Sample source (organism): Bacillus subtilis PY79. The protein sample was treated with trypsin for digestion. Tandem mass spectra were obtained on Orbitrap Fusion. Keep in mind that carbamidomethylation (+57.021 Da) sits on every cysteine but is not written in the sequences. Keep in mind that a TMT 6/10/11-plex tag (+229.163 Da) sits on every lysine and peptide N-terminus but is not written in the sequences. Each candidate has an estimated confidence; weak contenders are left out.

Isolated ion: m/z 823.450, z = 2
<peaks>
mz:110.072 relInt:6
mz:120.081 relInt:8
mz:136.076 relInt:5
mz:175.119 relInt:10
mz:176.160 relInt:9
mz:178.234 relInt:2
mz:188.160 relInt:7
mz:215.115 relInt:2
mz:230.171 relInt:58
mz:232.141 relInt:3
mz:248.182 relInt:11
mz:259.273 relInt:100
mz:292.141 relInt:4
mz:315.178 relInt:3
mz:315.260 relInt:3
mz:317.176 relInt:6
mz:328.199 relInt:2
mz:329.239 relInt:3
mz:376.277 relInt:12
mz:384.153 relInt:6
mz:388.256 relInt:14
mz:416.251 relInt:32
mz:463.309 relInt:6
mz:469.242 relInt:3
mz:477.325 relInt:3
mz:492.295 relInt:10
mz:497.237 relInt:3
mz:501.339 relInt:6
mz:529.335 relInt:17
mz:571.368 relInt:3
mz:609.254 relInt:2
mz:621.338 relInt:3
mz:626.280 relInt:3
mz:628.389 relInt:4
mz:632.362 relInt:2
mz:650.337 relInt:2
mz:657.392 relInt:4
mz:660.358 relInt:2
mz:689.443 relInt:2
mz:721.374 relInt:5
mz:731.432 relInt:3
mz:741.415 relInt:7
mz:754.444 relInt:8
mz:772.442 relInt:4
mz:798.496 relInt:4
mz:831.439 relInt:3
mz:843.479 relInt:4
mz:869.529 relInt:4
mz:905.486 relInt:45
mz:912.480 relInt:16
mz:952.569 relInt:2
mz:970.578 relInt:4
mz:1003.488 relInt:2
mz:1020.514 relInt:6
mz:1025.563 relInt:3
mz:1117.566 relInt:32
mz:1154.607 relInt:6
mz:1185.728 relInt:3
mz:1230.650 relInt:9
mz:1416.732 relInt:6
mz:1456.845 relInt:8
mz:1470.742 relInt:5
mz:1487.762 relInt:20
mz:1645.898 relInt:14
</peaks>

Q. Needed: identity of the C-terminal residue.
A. It is arginine (R).

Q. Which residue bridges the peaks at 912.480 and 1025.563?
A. Taking the difference yields 113.083, in agreement with leucine or isoleucine (L/I), residue mass 113.084.

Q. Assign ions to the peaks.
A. 230.171 whole tag | 905.486 y(8) | 416.251 b(1) | 1117.566 y(10) | 529.335 b(2) | 912.480 b(6) | 1645.898 precursor | 388.256 a(1) | 492.295 y(4) | 175.119 y(1) | 1230.650 y(11) | 120.081 imm F | 741.415 b(4) | 1020.514 y(9) | 384.153 int(PDGN) | 1154.607 b(8) | 501.339 a(2) | 497.237 int(PDGNI) | 232.141 y(2) | 626.280 int(PDGNIE) | 621.338 y(5) | 831.439 y(7)-17 | 1025.563 b(7) | 328.199 y(3)-17 | 1003.488 y(9)-17 | 215.115 y(2)-17

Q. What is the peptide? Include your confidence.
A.
* WLPDGNIEFLGR (0.95)

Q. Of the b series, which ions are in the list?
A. b1, b2, b4, b6, b7 and b8.

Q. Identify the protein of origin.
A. Surfactin synthase subunit 2 (srfAB, Q04747), residues 845 to 856.

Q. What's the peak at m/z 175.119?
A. m/z 175.119: y(1), the last residue (R), charge 1+.